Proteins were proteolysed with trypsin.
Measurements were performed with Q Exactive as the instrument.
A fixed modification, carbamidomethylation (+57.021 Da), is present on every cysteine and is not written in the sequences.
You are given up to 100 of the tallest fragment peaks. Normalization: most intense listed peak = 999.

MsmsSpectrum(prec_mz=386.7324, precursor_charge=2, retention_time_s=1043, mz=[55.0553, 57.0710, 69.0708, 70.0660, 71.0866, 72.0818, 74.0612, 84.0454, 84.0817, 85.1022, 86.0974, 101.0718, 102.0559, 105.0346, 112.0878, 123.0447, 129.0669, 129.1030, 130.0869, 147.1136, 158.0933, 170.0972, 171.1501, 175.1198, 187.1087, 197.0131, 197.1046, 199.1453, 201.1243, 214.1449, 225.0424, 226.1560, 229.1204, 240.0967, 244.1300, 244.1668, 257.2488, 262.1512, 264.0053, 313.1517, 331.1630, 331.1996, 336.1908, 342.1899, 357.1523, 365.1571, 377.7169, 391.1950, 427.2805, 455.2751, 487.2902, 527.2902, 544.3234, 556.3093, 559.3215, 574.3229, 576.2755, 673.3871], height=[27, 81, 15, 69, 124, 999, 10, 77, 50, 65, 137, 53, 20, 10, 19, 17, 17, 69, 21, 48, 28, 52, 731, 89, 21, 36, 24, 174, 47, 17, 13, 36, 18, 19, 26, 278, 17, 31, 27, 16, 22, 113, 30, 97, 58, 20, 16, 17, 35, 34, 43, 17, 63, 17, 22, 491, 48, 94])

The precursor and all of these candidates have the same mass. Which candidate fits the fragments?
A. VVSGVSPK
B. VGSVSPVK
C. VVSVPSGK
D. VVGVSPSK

A = VVSGVSPK. A count of matched b and y ions gives 7 for A, 4 for B, 5 for C and 5 for D.

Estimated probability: 0.99
Assignments:
mz,ion
147.1136,y1
244.1668,y2
331.1996,y3
487.2902,y5
574.3229,y6
673.3871,y7
199.1453,b2
129.1030,y1-H2O
130.0869,y1-NH3
226.1560,y2-H2O
556.3093,y6-H2O
171.1501,a2
187.1087,int(VS)
244.1300,int(VSG)
331.1630,int(SGVS)
70.0660,imm(P)
72.0818,imm(V)
84.0817,imm(K-NH3)